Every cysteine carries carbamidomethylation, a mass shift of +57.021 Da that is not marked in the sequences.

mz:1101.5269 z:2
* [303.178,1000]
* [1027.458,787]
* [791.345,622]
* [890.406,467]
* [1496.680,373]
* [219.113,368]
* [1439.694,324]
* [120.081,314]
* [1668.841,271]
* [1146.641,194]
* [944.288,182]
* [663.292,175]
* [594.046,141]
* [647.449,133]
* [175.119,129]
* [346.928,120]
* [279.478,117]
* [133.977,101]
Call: FALDSATGPMALHVGANMDQR 90%
Modifications: none
Formula: C93H148N28O30S2
Error: +1.6 ppm
Backbone bonds with an ion: 9 of 20
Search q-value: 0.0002
From protein: Flagellin (TPE_2206, S5ZWC7)
Location: 134-154
Precursor neutral mass: 2201.039 Da
Order taken from the database: F1-A2, L3-T7, P9-L12, G15-A16, N17-D19
Fragment assignments: 120.08 (imm F); 175.12 (y_1); 219.11 (b_2); 303.18 (y_2); 663.29 (y_5); 791.35 (y_7); 890.41 (y_8); 1027.46 (y_9); 1439.69 (y_13); 1496.68 (y_14)

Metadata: Sample details: organism: Treponema pedis; material: cell pellet. Digestion was done with trypsin. The experiment used Q Exactive as its mass spectrometer.